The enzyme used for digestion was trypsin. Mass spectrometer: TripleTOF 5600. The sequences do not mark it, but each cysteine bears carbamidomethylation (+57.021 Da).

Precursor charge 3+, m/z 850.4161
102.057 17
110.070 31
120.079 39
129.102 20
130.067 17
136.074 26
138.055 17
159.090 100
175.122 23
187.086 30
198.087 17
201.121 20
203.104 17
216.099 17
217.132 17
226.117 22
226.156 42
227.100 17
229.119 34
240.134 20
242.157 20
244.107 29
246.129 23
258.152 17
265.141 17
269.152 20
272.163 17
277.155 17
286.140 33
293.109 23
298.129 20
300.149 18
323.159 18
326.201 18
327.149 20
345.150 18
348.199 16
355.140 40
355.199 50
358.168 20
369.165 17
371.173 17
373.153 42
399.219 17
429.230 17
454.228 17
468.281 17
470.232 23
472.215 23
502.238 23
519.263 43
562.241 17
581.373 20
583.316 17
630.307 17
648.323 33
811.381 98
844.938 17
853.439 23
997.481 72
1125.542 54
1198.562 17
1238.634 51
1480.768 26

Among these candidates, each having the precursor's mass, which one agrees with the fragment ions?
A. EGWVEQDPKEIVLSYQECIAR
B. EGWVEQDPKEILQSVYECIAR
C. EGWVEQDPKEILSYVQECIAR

It's B: EGWVEQDPKEILQSVYECIAR. b and y ions that find a matching peak: 8 for A, 11 for B and 9 for C.

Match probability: 99%
Marked peaks: 102.057: a1 | 136.074: immonium Y | 159.090: immonium W | 175.122: y1 | 198.087: internal QS-H2O | 216.099: internal QS | 226.156: internal PK | 229.119: internal VE | 244.107: internal GW | 345.150: a3 | 355.140: b3-H2O | 355.199: internal PKE | 373.153: b3 | 468.281: internal PKEI | 472.215: b4 | 502.238: y4-NH3 | 519.263: y4 | 581.373: internal PKEIL | 630.307: y5-H2O | 648.323: y5 | 811.381: y6 | 844.938: y14-NH3^2 | 853.439: y14^2 | 997.481: y8 | 1125.542: y9 | 1198.562: b10 | 1238.634: y10 | 1480.768: y12